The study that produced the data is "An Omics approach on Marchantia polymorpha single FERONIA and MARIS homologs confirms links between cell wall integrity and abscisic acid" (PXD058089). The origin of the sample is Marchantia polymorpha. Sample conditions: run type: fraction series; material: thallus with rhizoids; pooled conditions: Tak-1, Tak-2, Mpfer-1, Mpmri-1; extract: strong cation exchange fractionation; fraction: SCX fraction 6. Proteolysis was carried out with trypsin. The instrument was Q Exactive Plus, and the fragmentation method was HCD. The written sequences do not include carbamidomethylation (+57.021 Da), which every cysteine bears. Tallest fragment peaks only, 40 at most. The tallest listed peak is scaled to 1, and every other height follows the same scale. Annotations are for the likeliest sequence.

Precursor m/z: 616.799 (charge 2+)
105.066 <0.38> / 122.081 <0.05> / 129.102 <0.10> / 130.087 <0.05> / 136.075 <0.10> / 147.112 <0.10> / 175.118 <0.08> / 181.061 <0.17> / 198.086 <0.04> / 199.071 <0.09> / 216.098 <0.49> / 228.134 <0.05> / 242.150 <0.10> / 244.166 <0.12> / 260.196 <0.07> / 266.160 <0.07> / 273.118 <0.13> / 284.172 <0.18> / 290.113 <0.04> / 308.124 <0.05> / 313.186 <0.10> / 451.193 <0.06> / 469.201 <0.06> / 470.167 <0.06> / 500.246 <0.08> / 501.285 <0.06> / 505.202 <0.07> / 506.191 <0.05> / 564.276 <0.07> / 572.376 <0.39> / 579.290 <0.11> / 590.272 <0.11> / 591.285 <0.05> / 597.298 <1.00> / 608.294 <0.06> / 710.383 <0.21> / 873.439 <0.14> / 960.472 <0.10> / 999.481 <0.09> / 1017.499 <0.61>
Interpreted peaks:
129.102	y1-H2O
130.087	y1-NH3
136.075	Y immonium
147.112	y1
198.086	b2-H2O
199.071	b2-NH3
216.098	b2
266.160	y2-H2O
273.118	b3
284.172	y2
290.113	internal GSY-H2O
308.124	internal GSY
451.193	internal PSEH
500.246	y4
505.202	b5-H2O
506.191	b5-NH3
564.276	y10-H2O(2+)
579.290	y5-H2O
597.298	y5
710.383	y6
873.439	y7
960.472	y8
999.481	y9-H2O
1017.499	y9
Call: SQGSYIPSEHK
Posterior probability: 0.99
Modified residues: none | Molecular formula: C53H81N15O19 | Calculated mass: 1231.5833 Da | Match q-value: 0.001 | Measured neutral mass: 1231.583 Da | Peptide ends: one end was not made by the enzyme | Residues the ladder does not order: S1-Q2, S8-E9